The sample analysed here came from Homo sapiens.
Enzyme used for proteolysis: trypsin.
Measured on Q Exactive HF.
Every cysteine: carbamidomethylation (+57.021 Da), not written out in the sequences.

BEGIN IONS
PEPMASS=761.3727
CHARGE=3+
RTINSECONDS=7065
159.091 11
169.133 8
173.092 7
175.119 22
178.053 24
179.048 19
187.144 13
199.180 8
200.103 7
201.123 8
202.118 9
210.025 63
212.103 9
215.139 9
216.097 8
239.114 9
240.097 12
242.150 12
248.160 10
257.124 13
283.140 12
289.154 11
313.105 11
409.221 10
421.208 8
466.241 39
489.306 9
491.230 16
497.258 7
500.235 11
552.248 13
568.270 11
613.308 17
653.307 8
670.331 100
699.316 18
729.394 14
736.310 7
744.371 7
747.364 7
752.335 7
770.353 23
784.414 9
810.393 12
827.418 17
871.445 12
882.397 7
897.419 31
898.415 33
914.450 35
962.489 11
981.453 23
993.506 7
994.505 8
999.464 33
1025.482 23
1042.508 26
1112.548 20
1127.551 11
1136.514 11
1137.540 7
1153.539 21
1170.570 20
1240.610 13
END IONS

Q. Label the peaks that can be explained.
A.
| m/z | ion |
|---|---|
| 175.119 | y1 |
| 187.144 | internal-TL-CO |
| 200.103 | internal-AQ |
| 215.139 | internal-TL |
| 216.097 | internal-QS |
| 242.150 | internal-LQ |
| 257.124 | internal-QQ |
| 409.221 | y3 |
| 421.208 | b3 |
| 466.241 | y4 |
| 491.230 | b8-H2O²⁺ |
| 500.235 | b8²⁺ |
| 552.248 | b4 |
| 613.308 | y5 |
| 653.307 | y6-NH3 |
| 670.331 | y6 |
| 699.316 | b5 |
| 770.353 | b6 |
| 810.393 | y7-NH3 |
| 827.418 | y7 |
| 897.419 | y8-NH3 |
| 898.415 | b7 |
| 914.450 | y8 |
| 981.453 | b8-H2O |
| 999.464 | b8 |
| 1025.482 | y9-NH3 |
| 1042.508 | y9 |
| 1112.548 | b9 |
| 1153.539 | y10-NH3 |
| 1170.570 | y10 |
| 1240.610 | b10 |

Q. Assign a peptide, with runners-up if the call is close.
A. {"KYEMFAQTLQQSR[Deamidated]GFGSFR": "90%"}

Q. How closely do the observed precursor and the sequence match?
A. The calculated m/z comes out at 761.3723, for an error of +0.6 ppm.

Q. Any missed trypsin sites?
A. n = 1; after K1.